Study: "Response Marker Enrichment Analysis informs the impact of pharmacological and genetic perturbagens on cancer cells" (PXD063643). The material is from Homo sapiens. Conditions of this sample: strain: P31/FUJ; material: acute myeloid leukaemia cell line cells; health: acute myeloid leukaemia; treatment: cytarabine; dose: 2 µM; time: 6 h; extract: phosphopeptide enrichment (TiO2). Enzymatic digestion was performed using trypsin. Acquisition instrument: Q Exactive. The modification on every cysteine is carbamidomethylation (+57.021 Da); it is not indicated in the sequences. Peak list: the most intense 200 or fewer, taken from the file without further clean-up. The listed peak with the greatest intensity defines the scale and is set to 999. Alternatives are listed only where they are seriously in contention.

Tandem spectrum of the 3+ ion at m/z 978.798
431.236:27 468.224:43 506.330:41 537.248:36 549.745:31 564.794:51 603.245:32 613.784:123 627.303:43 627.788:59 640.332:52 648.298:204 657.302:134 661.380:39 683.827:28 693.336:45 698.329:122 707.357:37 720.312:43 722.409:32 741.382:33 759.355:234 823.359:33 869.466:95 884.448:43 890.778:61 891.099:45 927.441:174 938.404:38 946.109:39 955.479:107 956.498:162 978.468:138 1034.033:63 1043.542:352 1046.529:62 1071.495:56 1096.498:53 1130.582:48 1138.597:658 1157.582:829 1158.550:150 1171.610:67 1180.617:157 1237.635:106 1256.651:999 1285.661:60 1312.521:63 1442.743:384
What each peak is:
mz,ion
506.330,y4
722.409,y6 +SE
869.466,y7 +F
956.498,y8 +S
1043.542,y9 +S
1157.582,y10 +N
1256.651,y11 +V
1442.743,y13 +SV
955.479,y17^2
1138.597,y20^2 +PLR
1285.661,y23-98^2
927.441,b8-98
ID: S[Phospho]VPNT[Phospho]PLRPNQQSVVNSSFSELFVK
Estimated confidence: fairly high
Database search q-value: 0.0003
Observed mass: 2933.372 Da
Order not shown by the fragments: S1-T5, P6-R8, P9-Q12, S13-V14, S20-E21, L22-K25